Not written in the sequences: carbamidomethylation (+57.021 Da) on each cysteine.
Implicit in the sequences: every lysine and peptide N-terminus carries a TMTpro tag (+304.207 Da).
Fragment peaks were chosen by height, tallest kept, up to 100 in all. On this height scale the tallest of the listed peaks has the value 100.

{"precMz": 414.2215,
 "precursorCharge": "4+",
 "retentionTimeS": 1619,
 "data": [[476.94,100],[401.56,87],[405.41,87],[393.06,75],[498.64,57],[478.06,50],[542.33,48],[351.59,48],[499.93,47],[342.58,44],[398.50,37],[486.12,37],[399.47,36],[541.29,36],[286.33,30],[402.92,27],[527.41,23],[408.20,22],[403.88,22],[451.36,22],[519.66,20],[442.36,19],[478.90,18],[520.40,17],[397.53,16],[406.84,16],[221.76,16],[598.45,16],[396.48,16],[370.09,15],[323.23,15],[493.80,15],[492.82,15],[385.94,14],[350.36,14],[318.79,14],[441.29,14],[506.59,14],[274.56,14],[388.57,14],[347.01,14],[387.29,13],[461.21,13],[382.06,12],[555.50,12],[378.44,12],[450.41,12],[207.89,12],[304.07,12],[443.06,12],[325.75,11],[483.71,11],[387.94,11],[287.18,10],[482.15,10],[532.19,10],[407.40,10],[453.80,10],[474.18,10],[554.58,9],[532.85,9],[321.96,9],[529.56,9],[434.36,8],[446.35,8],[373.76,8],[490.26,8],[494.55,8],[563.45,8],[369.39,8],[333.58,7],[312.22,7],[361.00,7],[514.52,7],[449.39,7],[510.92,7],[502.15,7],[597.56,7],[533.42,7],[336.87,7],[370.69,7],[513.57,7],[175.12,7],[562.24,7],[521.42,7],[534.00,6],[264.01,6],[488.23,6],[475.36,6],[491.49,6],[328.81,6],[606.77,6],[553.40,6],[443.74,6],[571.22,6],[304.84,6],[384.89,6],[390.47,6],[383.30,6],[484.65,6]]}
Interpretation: HELAEATASQHR [probable]
Modifications: only the fixed ones | Chemical formula: C63[13C]7H113N21[15N]2O23 | Calculated mass: 1652.8555 Da | Precursor error: +0.8 ppm | Source protein: Nuclear mitotic apparatus protein 1 (Numa1, E9Q7G0) | Precursor neutral mass: 1652.857 Da | Residues the ladder does not order: T7-A8, S9-Q10
Fragment annotation: 175.12 (y1), 312.22 (y2), 527.41 (y4), 350.36 (y6^2), 385.94 (y7^2), 450.41 (y8^2), 486.12 (y9^2), 542.33 (y10^2), 442.36 (b1), 571.22 (b2)

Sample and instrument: Derived from Mus musculus. Cleavage enzyme: trypsin. The fragmentation method was CID, and the measurements were made on Orbitrap Eclipse. Fragment m/z values are accurate only to about 0.5.